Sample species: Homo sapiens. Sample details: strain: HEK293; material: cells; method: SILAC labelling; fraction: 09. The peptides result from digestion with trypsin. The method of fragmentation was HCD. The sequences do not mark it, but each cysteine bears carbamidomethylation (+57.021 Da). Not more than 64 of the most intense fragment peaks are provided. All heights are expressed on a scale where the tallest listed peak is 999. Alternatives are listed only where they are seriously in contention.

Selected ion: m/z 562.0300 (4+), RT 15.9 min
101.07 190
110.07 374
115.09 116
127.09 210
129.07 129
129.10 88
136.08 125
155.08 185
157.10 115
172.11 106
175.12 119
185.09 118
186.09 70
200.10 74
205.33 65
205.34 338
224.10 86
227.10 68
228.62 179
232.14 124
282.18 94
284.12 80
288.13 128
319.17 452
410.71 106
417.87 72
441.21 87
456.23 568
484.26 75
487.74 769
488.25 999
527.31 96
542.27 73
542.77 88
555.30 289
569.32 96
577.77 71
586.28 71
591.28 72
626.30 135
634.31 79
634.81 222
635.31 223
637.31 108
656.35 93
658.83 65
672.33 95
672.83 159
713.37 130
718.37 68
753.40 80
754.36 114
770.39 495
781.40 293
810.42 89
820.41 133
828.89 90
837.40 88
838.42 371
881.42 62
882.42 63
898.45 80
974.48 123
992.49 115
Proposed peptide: AGAGRGAPEGPGPSGGAQGGSIHSGR - 99%
Elemental formula: C90H145N35O33; Calculated mass: 2244.0744 Da; Share of listed intensity explained: 35%; Bond coverage: 13 of 25; Observed mass: 2244.091 Da
Identified fragments: 456.23 y4 | 770.39 y8 | 319.17 y3 | 110.07 Imm-H | 101.07 a2 | 228.62 y4++ | 713.37 y7 | 129.07 b2 | 232.14 y2 | 175.12 y1 | 172.11 a3 | 569.32 y5 | 656.35 y6 | 542.77 y12++ isotope | 441.21 y9-NH3++ | 284.12 int PEG | 898.45 y9 | 634.31 y14++ | 200.10 b3 | 542.27 y12++ | 186.09 int GAG | 882.42 y9-NH3 isotope | 881.42 y9-NH3